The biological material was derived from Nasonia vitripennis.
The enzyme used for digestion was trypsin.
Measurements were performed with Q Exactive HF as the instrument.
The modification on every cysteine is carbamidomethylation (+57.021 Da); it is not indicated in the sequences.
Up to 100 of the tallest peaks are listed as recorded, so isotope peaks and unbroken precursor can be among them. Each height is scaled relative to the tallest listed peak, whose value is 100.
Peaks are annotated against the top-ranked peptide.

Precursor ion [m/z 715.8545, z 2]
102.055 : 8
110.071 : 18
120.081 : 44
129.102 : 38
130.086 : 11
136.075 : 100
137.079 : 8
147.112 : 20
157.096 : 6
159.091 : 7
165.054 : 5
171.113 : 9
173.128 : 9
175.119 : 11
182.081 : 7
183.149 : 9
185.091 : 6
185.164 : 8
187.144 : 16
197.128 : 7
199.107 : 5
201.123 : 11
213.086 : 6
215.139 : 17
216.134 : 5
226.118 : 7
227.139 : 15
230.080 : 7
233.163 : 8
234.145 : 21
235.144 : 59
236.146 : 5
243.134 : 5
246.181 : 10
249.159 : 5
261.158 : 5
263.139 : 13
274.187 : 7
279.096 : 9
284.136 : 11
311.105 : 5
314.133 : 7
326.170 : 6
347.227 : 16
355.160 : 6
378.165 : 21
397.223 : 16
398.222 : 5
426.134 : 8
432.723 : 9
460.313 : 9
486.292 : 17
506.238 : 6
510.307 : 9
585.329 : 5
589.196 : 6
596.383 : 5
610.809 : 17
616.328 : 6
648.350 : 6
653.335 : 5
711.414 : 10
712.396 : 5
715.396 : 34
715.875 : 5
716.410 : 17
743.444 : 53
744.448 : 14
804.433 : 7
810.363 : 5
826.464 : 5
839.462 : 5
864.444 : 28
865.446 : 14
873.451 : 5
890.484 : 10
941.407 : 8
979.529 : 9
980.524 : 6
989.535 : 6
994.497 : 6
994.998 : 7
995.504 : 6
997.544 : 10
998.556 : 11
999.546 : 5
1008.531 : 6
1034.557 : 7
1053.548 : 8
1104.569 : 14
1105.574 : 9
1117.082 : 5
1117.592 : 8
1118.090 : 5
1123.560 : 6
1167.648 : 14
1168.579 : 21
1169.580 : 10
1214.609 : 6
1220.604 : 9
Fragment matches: y1 (147.112); y2 (234.145); y3 (347.227); y4 (460.313); y6 (743.444); y7 (890.484); y8 (1053.548); y9 (1168.579); b2 (263.139); b3 (378.165); y1-H2O (129.102); y1-NH3 (130.086); y2-H2O (216.134); y7-NH3 (873.451); y9-CH4SO (1104.569); b10-CH4SO (1220.604); a2 (235.144); int. PWI (397.223); int. DYM(ox) (426.134); int. PWII (510.307); int. YDYM(ox) (589.196); imm Y (136.075); imm W (159.091); imm Y+i (137.079); a2+i (236.146); y6+i (744.448); y9-CH4SO+i (1105.574); y9+i (1169.580)
Rank 1: VYDYM(ox)PWIISK
Confidence in the match: 0.99
Could also be: n/a
Calculated monoisotopic mass: 1429.6952 Da; Matched intensity: 44%; Bonds covered: 8 of 10; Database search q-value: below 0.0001; Protein match: CLIP domain-containing serine protease (100114471, A0A7M6UD36); Residues: 371-381; Protein's organism: Nasonia vitripennis; Observed mass: 1429.694 Da